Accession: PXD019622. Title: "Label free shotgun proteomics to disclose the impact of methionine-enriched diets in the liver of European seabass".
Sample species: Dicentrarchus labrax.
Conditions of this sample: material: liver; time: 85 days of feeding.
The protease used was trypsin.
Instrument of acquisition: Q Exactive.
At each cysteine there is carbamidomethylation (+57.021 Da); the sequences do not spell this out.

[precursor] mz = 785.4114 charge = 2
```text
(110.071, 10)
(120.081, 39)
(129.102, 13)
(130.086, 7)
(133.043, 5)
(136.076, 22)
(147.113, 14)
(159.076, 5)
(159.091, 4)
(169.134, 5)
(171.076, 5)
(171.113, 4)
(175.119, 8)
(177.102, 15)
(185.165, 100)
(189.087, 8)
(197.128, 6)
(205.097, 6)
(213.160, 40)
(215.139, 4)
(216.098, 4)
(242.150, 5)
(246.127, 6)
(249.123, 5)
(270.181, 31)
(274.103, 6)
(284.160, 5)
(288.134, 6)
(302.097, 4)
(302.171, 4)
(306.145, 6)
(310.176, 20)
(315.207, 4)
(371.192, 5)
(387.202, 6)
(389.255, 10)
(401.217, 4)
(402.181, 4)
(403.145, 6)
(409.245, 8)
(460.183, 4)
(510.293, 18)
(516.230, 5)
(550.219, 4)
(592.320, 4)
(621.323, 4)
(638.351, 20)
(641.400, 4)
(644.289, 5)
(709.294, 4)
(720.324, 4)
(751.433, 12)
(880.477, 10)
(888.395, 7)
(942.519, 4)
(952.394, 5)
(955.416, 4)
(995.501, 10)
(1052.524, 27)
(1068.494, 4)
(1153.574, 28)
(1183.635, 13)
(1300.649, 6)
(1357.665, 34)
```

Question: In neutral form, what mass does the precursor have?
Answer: It is 1568.808 Da, since (m/z − 1.00728) × 2 gives that value.

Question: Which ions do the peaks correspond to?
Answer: y1 +K = 147.113; y2 +Y = 310.176; y3 +V = 409.245; y4 +T = 510.293; y5 +Q = 638.351; y6 +I = 751.433; y7 +E = 880.477; y8 +D = 995.501; y9 +G = 1052.524; y10 +T = 1153.574; y11 +F = 1300.649; y12 +G = 1357.665; b2 +VI = 213.160; b3 +G = 270.181; y1-H2O = 129.102; y1-NH3 = 130.086; y5-NH3 = 621.323; a2 = 185.165; int. TG = 159.076; int. IG = 171.113; int. GF-CO = 177.102; int. GF = 205.097; int. IQ = 242.150; int. FT = 249.123; int. TGD = 274.103; int. GFT-H2O = 288.134; int. GDE = 302.097; int. GFT = 306.145; int. EIQ = 371.192; int. TGDE = 403.145; immonium F = 120.081; immonium Y = 136.076

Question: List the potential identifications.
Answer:
- VIGFTGDEIQTVYK (confidence 99%)

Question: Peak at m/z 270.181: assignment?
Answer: m/z 270.181 is identified as b3, representing the first 3 residues (VIG), charge 1+.

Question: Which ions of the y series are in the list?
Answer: y1, y2, y3, y4, y5, y6, y7, y8, y9, y10, y11 and y12.

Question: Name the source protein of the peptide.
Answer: Unconventional myosin-Id (MYO1D, E6ZI11), residues 256 to 269; it is shared, with other genes numbering 10.